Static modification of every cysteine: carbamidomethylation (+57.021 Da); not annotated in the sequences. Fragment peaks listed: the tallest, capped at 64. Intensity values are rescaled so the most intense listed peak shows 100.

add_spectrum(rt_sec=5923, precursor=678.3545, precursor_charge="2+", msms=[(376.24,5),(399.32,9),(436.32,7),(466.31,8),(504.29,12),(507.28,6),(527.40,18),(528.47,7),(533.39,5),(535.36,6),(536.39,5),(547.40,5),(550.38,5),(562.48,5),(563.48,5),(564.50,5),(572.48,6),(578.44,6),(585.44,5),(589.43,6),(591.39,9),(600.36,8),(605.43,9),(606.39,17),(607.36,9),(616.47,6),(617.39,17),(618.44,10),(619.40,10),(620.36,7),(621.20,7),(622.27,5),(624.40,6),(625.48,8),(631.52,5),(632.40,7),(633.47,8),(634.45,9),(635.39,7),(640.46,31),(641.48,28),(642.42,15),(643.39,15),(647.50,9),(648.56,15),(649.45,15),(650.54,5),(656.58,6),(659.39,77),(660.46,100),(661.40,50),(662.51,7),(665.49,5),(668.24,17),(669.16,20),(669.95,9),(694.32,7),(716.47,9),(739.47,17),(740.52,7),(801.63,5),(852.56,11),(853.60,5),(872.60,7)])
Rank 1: (+27.99)-SPYQLVLQHSR
Reliability: favoured
Also possible: S(+27.99)PYQLVLQHSR - outside chance
The peaks do not settle the modification site.
Source protein: Transforming growth factor-beta-induced protein ig-h3 (TGFBI, Q15582)
Annotated peaks, assuming the first:
640.46 → y5
527.40 → y4
617.39 → b5
739.47 → y6
504.29 → b4
852.56 → y7
716.47 → b6
399.32 → y3
600.36 → b5-NH3
740.52 → y6 iso1
528.47 → y4 iso1
589.43 → a5
853.60 → y7 iso1
376.24 → b3

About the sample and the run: The sample was taken from Homo sapiens. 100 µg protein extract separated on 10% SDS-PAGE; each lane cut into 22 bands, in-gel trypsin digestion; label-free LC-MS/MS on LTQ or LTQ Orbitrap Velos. Sample conditions: material: carotid atherosclerotic plaque tissue; clinical group: carotid atherosclerosis; method: SDS-PAGE in-gel tryptic digest, label-free LC-MS/MS; fraction: gel band 8. The peptides come from proteins digested with trypsin. Note that fragmentation was by CID. Fragment masses are of low resolution, good to about 0.5 m/z.